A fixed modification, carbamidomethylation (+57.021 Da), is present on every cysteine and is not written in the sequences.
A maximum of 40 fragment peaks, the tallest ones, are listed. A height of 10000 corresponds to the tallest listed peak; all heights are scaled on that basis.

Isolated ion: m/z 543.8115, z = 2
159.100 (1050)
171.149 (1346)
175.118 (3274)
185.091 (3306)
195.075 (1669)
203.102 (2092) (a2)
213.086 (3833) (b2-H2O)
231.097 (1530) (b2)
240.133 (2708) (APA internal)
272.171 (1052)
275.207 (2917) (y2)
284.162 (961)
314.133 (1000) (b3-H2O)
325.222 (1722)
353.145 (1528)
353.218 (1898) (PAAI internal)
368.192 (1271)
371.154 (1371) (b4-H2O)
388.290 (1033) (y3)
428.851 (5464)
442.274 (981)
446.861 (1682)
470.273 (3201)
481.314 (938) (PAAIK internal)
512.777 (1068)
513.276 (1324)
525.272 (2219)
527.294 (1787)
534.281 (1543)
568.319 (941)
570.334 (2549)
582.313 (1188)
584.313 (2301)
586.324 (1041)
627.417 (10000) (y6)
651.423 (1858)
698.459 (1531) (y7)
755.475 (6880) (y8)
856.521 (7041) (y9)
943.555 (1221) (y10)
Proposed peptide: (ac)-TSTGAPAAIKK
Posterior probability: 0.99
Alternative assignments: n/a
Formula: C47H83N13O16 | Precursor mass error: +0.3 ppm | Backbone bonds with an ion: 7 of 10 | Measured neutral mass: 1085.608 Da

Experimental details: The material is from Homo sapiens. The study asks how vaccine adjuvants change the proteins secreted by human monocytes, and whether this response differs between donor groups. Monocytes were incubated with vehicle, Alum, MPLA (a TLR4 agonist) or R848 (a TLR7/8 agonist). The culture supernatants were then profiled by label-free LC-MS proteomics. Enzymatic digestion was performed using trypsin. Note that fragmentation was by HCD.